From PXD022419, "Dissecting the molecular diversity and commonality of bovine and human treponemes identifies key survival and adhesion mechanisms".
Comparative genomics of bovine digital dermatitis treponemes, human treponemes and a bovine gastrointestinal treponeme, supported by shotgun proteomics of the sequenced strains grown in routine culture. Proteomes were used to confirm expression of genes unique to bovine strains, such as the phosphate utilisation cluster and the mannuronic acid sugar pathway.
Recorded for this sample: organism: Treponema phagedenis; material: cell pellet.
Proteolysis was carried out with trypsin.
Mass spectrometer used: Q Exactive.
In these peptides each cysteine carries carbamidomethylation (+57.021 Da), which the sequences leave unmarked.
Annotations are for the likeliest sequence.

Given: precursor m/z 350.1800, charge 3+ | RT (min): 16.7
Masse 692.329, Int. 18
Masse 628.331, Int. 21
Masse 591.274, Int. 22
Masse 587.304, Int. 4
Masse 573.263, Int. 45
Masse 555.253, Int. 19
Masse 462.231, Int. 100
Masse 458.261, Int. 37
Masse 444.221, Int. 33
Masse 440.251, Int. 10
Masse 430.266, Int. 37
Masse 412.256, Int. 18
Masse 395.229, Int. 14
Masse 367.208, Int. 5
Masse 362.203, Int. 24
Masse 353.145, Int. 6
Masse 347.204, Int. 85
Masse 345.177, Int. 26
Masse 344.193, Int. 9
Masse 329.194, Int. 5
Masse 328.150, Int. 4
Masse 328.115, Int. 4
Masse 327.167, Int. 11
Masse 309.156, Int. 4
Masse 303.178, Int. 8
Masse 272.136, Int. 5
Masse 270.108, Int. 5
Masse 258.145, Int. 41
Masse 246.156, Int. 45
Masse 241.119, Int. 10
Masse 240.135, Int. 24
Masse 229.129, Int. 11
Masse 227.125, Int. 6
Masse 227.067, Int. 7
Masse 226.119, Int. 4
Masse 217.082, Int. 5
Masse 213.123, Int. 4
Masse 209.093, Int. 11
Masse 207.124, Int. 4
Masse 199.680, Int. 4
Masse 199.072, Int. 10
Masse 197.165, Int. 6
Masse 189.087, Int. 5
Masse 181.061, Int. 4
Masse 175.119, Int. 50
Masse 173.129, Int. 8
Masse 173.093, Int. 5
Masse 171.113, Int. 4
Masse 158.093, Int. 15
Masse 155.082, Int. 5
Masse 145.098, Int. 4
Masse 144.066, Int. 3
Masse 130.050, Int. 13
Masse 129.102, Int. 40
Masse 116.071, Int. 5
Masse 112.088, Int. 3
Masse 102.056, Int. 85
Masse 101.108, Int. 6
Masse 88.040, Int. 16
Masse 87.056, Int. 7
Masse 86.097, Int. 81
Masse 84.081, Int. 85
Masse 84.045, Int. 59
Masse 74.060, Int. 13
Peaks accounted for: Imm-T 74.060, Imm-E-H2O 84.045, Imm-K-NH3 84.081, Imm-L/I 86.097, Imm-D 88.040, a1 101.108, Imm-E 102.056, Imm-R-NH3 112.088, y1-NH3 158.093, b3++ 173.093, y1 175.119, int(ES-CO) 189.087, int(ES-H2O) 199.072, int(ES) 217.082, y2-NH3 229.129, b2-H2O 240.135, b2-NH3 241.119, y2 246.156, b2 258.145, b3-H2O 327.167, b3-NH3 328.150, y3-H2O 329.194, b3 345.177, y3 347.204, a4 430.266, b4-H2O 440.251, y4-H2O 444.221, b4 458.261, y4 462.231, y5-H2O 573.263, b5 587.304, y5 591.274
Likeliest peptide: KESIEDTAR
Confidence: confident
Chemical formula: C42H73N13O18
Monoisotopic mass: 1047.5197 Da
Bond coverage: 7 of 8